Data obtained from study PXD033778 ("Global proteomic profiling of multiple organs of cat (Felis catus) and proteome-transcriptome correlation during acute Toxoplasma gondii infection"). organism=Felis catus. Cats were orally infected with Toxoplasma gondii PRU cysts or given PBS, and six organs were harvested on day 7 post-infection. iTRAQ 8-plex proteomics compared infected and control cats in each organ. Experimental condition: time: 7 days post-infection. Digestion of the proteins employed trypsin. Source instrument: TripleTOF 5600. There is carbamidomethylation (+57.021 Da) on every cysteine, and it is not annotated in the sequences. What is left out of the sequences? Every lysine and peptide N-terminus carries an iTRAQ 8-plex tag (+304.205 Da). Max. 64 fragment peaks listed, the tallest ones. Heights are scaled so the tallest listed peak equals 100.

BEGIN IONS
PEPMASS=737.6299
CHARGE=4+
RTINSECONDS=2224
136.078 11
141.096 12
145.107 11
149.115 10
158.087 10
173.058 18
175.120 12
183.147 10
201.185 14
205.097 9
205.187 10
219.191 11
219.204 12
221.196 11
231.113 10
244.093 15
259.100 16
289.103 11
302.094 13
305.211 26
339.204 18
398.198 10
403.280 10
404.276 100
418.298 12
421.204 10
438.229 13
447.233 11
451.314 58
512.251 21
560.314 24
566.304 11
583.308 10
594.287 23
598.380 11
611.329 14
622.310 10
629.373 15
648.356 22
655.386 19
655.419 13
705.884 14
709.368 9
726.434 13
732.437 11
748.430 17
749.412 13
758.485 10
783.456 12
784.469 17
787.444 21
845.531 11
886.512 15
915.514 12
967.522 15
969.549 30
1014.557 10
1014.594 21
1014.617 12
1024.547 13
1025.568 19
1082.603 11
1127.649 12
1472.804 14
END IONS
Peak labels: 305.211 (intact tag), 560.314 (y5), 787.444 (y7), 655.386 (y6-H2O), 886.512 (y8), 705.884 (b11 2+), 418.298 (b1), 175.120 (y1), 845.531 (b6), 136.078 (imm Y), 447.233 (y4)
Candidate: ISGVALHDQGQYECQAVNIIGSQR
Est. probability: 0.90
PTMs: only the fixed ones | Molecular formula: C118[13C]7H203N38[15N]O41S | Explained intensity: 17% | Cleavages seen: 8 of 23 | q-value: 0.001 | Source protein: Peroxidasin (PXDN, A0ABI7VQP0) | Protein positions: 706-729 | Organism: Felis catus | Neutral mass: 2946.490 Da | Residues the ladder does not order: S2-L6, H7-Q11, Y12-A16, N18-I19, G21-Q23